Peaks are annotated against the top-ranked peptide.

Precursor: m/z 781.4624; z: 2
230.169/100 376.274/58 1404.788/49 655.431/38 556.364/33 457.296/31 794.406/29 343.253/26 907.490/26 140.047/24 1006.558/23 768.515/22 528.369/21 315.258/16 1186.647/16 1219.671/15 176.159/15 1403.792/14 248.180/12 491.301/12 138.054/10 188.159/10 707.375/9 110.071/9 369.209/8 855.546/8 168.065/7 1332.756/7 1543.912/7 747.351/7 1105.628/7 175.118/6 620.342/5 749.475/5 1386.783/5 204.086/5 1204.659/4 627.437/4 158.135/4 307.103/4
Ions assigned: 376.274 = y1, 491.301 = y2, 620.342 = y3, 707.375 = y4, 794.406 = y5, 907.490 = y6, 1006.558 = y7, 1105.628 = y8, 1219.671 = y9, 343.253 = b1, 457.296 = b2, 556.364 = b3, 655.431 = b4, 768.515 = b5, 855.546 = b6, 1186.647 = b9, 315.258 = a1, 528.369 = a3, 627.437 = a4, 230.169 = cleaved tag
Candidate: [TMT6plex]-LNVVISSEDK[TMT6plex] (confidence 99%)
Precursor mass error: -1.7 ppm
Explained intensity: 70%
Bonds covered: 9 of 9
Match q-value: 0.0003
Precursor neutral mass: 1560.910 Da
Residues whose order the peaks leave open: none

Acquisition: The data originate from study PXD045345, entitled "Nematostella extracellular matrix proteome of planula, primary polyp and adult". The sample was prepared from Nematostella vectensis. Conditions of this sample: material: decellularized mesoglea (extracellular matrix). For digestion, trypsin was used. The experiment used Q Exactive as its mass spectrometer.